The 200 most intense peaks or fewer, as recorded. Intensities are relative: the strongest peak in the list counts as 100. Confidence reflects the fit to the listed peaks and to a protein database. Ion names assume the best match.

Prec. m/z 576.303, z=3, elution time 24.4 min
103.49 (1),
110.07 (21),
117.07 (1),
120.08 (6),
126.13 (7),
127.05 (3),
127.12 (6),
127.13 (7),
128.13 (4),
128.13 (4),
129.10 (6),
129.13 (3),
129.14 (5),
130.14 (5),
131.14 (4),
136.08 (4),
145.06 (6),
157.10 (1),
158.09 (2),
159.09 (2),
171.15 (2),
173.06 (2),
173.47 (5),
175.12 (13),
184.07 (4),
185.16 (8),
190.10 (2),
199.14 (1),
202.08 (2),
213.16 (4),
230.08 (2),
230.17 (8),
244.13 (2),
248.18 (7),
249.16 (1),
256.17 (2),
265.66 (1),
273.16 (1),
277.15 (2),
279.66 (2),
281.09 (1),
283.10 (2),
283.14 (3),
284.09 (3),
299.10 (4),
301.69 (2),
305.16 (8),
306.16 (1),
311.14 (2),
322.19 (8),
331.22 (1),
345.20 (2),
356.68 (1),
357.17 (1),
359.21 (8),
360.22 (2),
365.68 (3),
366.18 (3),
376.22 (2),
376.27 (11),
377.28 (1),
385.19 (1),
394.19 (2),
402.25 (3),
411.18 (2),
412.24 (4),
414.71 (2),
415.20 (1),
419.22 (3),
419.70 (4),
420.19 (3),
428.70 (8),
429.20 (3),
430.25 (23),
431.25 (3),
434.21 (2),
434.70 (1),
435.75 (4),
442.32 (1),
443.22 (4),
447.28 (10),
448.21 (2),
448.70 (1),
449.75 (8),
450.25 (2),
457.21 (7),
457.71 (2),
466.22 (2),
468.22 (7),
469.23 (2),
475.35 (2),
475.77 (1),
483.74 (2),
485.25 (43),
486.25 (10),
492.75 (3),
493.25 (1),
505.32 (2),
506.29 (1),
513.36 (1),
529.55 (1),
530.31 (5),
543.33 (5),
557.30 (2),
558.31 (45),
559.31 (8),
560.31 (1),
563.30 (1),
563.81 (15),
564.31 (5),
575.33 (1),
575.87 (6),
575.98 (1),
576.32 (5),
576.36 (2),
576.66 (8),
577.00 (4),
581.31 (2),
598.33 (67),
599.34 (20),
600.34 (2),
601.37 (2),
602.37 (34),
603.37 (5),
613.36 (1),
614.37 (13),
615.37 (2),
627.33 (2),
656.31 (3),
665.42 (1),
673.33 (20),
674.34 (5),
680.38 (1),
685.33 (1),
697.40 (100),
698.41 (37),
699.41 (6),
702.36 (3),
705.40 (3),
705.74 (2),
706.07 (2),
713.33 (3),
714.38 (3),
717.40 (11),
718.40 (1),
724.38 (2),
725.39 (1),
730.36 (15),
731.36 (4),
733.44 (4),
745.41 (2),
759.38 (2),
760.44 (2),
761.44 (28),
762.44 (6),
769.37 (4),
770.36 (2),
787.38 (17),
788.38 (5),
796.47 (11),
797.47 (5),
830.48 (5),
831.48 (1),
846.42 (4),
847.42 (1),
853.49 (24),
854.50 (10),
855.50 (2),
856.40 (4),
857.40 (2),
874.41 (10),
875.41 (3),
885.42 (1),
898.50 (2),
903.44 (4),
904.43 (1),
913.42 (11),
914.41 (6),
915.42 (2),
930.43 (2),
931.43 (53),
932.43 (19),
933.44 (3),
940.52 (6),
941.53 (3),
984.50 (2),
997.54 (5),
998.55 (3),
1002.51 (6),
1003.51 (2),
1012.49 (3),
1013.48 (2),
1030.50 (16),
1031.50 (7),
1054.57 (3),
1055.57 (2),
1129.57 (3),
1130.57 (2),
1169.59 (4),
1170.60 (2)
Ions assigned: 117.07: int. GS-CO; 120.08: F immonium; 126.13: reporter; 127.05: int. GS-H2O; 127.12: reporter; 127.13: reporter; 128.13: reporter; 128.13: reporter; 129.10: int. GV-CO; 129.13: reporter; 129.14: reporter; 130.14: reporter; 131.14: reporter; 136.08: Y immonium; 145.06: int. GS; 157.10: int. GV; 158.09: y1-NH3; 171.15: int. VV-CO; 173.06: int. N[Deamidated]G; 175.12: y1; 184.07: int. GGS-H2O; 185.16: int. VI-CO; 199.14: int. VV; 202.08: int. GGS; 213.16: int. VI; 230.08: int. N[Deamidated]GG; 230.17: whole tag; 244.13: int. SGV; 249.16: int. IY-CO; 256.17: int. GVV; 277.15: int. IY; 283.14: int. YF-CO; 305.16: y2-NH3; 306.16: y2-NH3 M+1; 311.14: int. YF; 322.19: y2; 331.22: a1; 359.21: b1; 360.22: b1 M+1; 376.22: int. VIY; 402.25: a2; 412.24: b2-H2O; 430.25: b2; 431.25: b2 M+1; 468.22: y3-NH3; 469.23: y3-NH3 M+1; 485.25: y3; 486.25: y3 M+1; 530.31: a3; 558.31: b3; 559.31: b3 M+1; 560.31: b3 M+2; 581.31: y4-NH3; 598.33: y4; 599.34: y4 M+1; 600.34: y4 M+2; 656.31: b4-NH3; 673.33: b4; 674.34: b4 M+1; 680.38: y5-NH3; 697.40: y5; 698.41: y5 M+1; 699.41: y5 M+2; 702.36: a5; 713.33: b5-NH3; 730.36: b5; 731.36: b5 M+1; 759.38: a6; 769.37: b6-H2O; 770.36: b6-NH3; 787.38: b6; 788.38: b6 M+1; 796.47: y6; 797.47: y6 M+1; 846.42: a7; 847.42: a7 M+1; 853.49: y7; 854.50: y7 M+1; 855.50: y7 M+2; 856.40: b7-H2O; 857.40: b7-H2O M+1; 874.41: b7; 875.41: b7 M+1; 903.44: a8; 913.42: b8-H2O; 931.43: b8; 932.43: b8 M+1; 933.44: b8 M+2; 940.52: y8; 941.53: y8 M+1; 997.54: y9; 998.55: y9 M+1; 1002.51: a9; 1003.51: a9 M+1; 1012.49: b9-H2O; 1013.48: b9-H2O M+1; 1030.50: b9; 1031.50: b9 M+1; 1054.57: y10; 1055.57: y10 M+1; 1129.57: b10; 1130.57: b10 M+1; 1169.59: y11; 1170.60: y11 M+1
Match: [TMT6plex]-EAQN[Deamidated]GGSGVVIYFR (very high)
Elemental formula: C74[13C]4H120N19[15N]O24; Monoisotopic mass: 1725.8889 Da; Explained intensity: 70%; Bond coverage: 13 of 13; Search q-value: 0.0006; Source protein: Uncharacterized protein (CTHT_0028760, G0S7T6); Residues: 368-381; Species: Chaetomium thermophilum; Precursor neutral mass: 1725.887 Da; Order not fixed by the main ion series: none

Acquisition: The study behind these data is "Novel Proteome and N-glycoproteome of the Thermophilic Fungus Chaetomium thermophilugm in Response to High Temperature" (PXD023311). Species of origin: Thermochaetoides thermophila. Proteolysis: trypsin. MS/MS on Q Exactive Plus, fragmentation by HCD.